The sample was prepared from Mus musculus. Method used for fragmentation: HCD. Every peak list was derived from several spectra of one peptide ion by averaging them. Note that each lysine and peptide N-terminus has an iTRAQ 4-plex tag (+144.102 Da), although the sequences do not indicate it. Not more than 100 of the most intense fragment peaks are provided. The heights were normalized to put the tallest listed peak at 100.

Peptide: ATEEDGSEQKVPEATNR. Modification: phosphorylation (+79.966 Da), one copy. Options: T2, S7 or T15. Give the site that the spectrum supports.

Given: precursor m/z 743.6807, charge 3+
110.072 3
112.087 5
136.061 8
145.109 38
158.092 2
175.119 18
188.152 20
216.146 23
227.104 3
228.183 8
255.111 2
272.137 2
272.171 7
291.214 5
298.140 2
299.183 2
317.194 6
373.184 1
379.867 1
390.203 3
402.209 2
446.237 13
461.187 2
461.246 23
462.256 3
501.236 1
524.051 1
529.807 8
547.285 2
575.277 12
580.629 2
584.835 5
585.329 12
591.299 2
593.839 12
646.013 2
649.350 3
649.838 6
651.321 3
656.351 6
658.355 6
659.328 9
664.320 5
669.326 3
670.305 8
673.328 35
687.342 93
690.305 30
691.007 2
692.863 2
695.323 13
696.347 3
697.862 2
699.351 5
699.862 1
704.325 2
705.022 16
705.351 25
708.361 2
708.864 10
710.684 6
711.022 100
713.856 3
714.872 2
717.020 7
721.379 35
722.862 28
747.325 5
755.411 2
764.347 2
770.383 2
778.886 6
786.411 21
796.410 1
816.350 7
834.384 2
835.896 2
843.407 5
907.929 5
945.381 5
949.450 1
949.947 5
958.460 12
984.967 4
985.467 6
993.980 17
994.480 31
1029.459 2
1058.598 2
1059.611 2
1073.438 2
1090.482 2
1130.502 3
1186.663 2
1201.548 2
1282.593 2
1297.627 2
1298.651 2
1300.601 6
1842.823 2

With the modification on S7 there is a fit to b3+ at 446.237, b4+ at 575.277 and b5+ at 690.305; with it on T2 there is not. Take y4+ at 461.246, y6+ at 687.342 and y7+ at 786.411: this evidence fits S7 and not T15. S7 is the site: ATEEDGS(ph)EQKVPEATNR.

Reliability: confident, 99%
Explained peaks: imm R-NH3 112.087, cleaved tag 145.109, y1-NH3+ 158.092, y1+ 175.119, a1+ 188.152, b1+ 216.146, int PE 227.104, y2-NH3+ 272.137, int PEA 298.140, b2-H2O+ 299.183, b2+ 317.194, y3-NH3+ 373.184, y3+ 390.203, b3+ 446.237, y4+ 461.246, y4+ M+1 462.256, y8++ 529.807, a4+ 547.285, b4+ 575.277, y9-H2O++ 584.835, y9-NH3++ 585.329, y9++ 593.839, y10-H2O++ 649.350, y10-NH3++ 649.838, y10++ 658.355, y6-H2O+ 669.326, y6-NH3+ 670.305, b10-H3PO4++ 673.328, y6+ 687.342, b5+ 690.305, y11-H3PO4++ 692.863, parent-H3PO4+++ 711.022, y12-H3PO4++ 721.379, b11-H3PO4++ 722.862, b6+ 747.325, y13-H3PO4++ 778.886, y7+ 786.411, b7-H3PO4+ 816.350, b13-H3PO4++ 835.896, y14-H3PO4++ 843.407, y15-H3PO4++ 907.929, b8-H3PO4+ 945.381, y16-H3PO4++ 958.460, y8+ 1058.598, y8+ M+1 1059.611, b9-H3PO4+ 1073.438, y9+ 1186.663